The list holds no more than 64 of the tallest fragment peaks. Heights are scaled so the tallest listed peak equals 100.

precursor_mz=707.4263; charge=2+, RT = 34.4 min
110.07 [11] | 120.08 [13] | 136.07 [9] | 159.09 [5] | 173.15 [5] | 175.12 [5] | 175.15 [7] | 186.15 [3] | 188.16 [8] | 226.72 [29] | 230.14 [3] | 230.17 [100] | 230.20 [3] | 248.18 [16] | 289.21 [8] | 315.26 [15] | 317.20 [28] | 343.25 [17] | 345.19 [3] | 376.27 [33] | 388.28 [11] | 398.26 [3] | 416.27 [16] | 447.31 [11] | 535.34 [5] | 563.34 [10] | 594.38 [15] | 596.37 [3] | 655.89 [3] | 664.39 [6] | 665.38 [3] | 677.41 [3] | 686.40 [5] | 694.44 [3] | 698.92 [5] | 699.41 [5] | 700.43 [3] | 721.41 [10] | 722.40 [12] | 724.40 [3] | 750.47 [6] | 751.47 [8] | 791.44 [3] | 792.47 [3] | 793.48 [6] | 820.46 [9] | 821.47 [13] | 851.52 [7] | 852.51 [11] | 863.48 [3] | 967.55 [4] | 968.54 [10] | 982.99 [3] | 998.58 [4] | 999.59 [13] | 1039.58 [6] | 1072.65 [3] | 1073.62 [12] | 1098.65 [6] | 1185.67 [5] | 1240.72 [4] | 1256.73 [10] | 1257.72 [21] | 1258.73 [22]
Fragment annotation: 120.08 (Imm-F) | 230.17 (tag ion) | 289.21 (a1) | 317.20 (b1) | 376.27 (y1) | 388.28 (a2) | 398.26 (b2-18) | 416.27 (b2) | 447.31 (y2) | 535.34 (a3) | 563.34 (b3) | 594.38 (y3) | 664.39 (b4) | 665.38 (b4 iso1) | 698.92 (prec-17(2+)) | 699.41 (prec-17(2+) iso1) | 721.41 (b5) | 750.47 (y5) | 792.47 (a6) | 820.46 (b6) | 851.52 (y6) | 967.55 (b7) | 998.58 (y7)
Assignment: [TMT6plex]-SVFTGVFAK[TMT6plex]
Reliability: 0.99
PTMs: a TMT 6/10/11-plex tag on the N-terminus and a TMT 6/10/11-plex tag on K9 | Chemical formula: C62[13C]8H110N12[15N]2O16 | Monoisotopic mass: 1412.8433 Da | Explained intensity: 49% | Backbone bonds with an ion: 8 of 8 | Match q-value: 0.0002 | Observed mass: 1412.838 Da

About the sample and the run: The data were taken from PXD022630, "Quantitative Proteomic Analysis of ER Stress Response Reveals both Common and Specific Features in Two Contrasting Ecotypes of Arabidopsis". Derived from Arabidopsis thaliana. Whole 9-day-old seedlings treated 12 h with 5 µg/mL tunicamycin or untreated; urea lysis, TCA precipitation, trypsin digestion, TMT labelling, high-pH reverse-phase fractionation, nanoLC-MS/MS on Q Exactive Plus. Conditions of this sample: material: whole seedlings. Protein digestion was performed with trypsin. The fragments were produced by HCD.